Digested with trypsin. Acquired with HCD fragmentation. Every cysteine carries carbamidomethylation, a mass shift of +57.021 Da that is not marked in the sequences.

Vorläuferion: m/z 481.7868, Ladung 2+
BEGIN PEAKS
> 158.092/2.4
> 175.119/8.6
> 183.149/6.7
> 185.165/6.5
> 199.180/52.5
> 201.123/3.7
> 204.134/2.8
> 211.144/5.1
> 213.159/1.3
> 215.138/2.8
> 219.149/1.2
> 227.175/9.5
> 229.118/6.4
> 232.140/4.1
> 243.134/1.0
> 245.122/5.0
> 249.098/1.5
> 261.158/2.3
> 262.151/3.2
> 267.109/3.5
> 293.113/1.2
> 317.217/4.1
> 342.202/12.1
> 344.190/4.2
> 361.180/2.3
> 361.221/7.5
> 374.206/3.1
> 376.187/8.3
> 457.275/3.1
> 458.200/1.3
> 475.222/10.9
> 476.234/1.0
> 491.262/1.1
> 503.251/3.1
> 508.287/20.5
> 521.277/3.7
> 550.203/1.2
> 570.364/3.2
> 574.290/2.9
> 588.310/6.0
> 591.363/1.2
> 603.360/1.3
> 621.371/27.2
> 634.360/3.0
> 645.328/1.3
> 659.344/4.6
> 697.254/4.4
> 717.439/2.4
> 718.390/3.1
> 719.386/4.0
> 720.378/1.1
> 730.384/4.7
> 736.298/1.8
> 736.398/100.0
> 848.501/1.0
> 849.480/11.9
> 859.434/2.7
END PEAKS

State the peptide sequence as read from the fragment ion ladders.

Precursor (2+) at m/z 481.7868: neutral mass 961.559 Da.

y series (read from the C-terminus; start 19.018, water plus a proton):
y1 175.119: +156.101 = R
y2 262.151: +87.032 = S
y3 361.221: +99.070 = V
y4 508.287: +147.066 = F
y5 621.371: +113.084 = L/I
y6 736.398: +115.027 = D
y7 849.480: +113.082 = L/I
Subtracting the last y ion from MH+: 113.09 = L/I

b series, read from the N-terminus, starting from a proton (1.007):
b2 227.175: +226.168 = a mass that would fit L/I + L/I
b3 342.202: +115.027 = D

The spectrum matches LIDLFVSR, whose calculated mass is 961.560 Da. The ladders do not distinguish L from I.

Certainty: 0.99
Peaks accounted for:
175.119 y1
262.151 y2
361.221 y3
508.287 y4
621.371 y5
736.398 y6
849.480 y7
227.175 b2
342.202 b3
158.092 y1-NH3
245.122 y2-NH3
344.190 y3-NH3
491.262 y4-NH3
603.360 y5-H2O
718.390 y6-H2O
199.180 a2
201.123 int. ID-CO
229.118 int. ID
261.158 int. LF
376.187 int. DLF